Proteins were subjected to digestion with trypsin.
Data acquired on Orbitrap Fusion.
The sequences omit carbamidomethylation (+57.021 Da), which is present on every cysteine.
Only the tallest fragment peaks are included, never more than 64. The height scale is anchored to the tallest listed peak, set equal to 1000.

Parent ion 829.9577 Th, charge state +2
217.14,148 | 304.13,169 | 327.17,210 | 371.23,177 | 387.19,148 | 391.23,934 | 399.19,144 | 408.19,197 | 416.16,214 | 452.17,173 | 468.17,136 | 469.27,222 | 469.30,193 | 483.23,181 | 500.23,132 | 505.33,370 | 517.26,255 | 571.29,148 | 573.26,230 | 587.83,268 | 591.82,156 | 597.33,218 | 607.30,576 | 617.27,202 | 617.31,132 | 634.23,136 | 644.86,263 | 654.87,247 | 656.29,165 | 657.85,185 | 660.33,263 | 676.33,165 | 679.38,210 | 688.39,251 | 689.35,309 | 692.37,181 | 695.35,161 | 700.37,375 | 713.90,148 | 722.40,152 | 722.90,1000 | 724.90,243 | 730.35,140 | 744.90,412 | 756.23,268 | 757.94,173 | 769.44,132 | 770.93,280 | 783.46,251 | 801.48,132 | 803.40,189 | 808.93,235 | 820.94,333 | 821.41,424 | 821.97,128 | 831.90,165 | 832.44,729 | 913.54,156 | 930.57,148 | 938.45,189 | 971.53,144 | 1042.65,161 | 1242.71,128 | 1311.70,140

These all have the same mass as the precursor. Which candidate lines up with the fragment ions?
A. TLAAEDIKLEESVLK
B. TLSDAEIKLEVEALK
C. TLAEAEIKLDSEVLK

Answer: B, TLSDAEIKLEVEALK. b and y ions that find a matching peak: 2 for A, 10 for B and 2 for C.

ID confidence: firm
Peak annotations: internal EIK at 371.23; internal LSDA at 387.19; b4-H2O at 399.19; b11-NH3++ at 591.82; b6 at 617.27; y12++ at 679.38; y6 at 688.39; b13++ at 700.37; y13-H2O++ at 713.90; y13++ at 722.90; b7 at 730.35; y14-NH3++ at 770.93; y7-H2O at 783.46; y7 at 801.48; precursor-H2O++ at 820.94; b9 at 971.53; y9 at 1042.65; y11 at 1242.71